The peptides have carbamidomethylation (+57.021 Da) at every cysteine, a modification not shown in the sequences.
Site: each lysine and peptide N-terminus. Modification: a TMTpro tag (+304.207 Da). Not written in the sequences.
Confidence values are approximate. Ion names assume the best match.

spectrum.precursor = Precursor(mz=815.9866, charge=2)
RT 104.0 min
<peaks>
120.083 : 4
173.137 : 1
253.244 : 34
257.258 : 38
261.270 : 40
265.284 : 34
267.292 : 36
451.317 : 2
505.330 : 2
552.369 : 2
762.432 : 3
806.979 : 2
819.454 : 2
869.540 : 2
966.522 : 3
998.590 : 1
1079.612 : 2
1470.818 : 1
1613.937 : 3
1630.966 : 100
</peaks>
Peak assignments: [(451.317, "y1 +K"), (552.369, "y2 +T"), (869.540, "y5 +GFI"), (998.590, "y6 +E"), (505.330, "b2 +SL"), (762.432, "b4 +QE"), (819.454, "b5 +G"), (966.522, "b6 +F"), (1079.612, "b7 +I"), (806.979, "parent-H2O²⁺"), (1630.966, "parent"), (120.083, "imm F")]
Candidate sequences:
* SLQEGFITK	90%
Chemical formula: C62[13C]14H125N13[15N]4O21
Calculated mass: 1629.9587 Da
Precursor error: -0.0 ppm
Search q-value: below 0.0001
Neutral mass: 1629.959 Da

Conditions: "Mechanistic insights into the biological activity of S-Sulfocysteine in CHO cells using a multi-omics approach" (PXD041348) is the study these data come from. The sample originates from Cricetulus griseus. Conditions of this sample: run type: fraction series; strain: CHO-K1 GS; material: cells; extract: tryptic peptides, high pH reversed-phase fraction; fraction: fraction 3. Digestion protease: trypsin. Instrument of acquisition: timsTOF Pro.